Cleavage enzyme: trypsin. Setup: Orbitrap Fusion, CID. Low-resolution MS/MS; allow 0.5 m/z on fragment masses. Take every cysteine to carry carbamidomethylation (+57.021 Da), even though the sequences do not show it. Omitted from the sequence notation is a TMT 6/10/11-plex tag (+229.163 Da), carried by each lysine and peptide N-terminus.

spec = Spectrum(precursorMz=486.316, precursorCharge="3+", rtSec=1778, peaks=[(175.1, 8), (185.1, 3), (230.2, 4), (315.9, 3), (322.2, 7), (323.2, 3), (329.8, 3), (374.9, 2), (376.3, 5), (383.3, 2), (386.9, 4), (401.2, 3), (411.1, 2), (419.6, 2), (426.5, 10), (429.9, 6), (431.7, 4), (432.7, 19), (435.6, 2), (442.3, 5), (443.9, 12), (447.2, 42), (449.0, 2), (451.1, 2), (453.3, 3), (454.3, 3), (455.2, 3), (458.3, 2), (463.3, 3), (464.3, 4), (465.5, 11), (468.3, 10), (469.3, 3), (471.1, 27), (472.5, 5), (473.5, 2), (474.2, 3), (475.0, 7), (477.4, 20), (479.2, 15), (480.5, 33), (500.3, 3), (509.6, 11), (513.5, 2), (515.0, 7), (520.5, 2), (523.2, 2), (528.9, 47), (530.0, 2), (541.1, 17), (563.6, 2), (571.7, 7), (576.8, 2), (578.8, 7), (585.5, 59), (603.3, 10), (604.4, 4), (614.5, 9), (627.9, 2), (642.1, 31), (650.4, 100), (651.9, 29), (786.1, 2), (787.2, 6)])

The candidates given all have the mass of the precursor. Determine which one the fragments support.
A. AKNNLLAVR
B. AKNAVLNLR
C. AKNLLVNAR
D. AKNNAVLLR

Candidate D, AKNNAVLLR. Count of matched b and y ions: 9 for A, 8 for B, 7 for C and 12 for D.

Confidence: firm, 99%
Labelled peaks:
b7^2 585.5
b6^2 528.9
prec-H2O^3 480.5
b8^2 642.1
b5^2 479.2
b4^2 443.9
y1 175.1
y8^2 578.8
y3 401.2
y4 500.3